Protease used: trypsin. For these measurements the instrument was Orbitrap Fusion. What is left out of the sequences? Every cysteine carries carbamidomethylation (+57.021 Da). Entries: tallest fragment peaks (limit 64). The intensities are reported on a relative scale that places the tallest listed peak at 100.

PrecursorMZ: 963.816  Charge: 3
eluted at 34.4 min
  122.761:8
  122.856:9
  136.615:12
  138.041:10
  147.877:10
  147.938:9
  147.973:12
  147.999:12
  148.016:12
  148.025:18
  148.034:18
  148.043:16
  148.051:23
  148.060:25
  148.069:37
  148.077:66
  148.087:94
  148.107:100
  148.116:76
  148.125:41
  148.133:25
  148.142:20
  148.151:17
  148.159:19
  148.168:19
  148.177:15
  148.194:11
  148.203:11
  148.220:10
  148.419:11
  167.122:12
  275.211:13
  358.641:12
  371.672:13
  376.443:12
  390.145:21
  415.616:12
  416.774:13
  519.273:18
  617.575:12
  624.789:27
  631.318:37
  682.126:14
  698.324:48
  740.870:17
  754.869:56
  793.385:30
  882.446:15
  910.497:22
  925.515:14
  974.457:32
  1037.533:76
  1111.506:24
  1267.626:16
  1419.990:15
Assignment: YLRAEPEDHHFLLTEPPLNTPENR selected as M+1
Confidence in the match: good, 90%
Formula: C129H194N36O40
Monoisotopic mass: 2887.4253 Da
Cleavages seen: 7 of 23
Precursor neutral mass: 2888.426 Da (M+1 peak)
Order taken from the database: Y1-D8, T14-E15, P16-R24
Peaks accounted for:
1037.53	y9
754.87	b12++
698.32	b11++
974.46	b8
624.79	b10++
1111.51	b9
519.27	y9++
1267.63	y11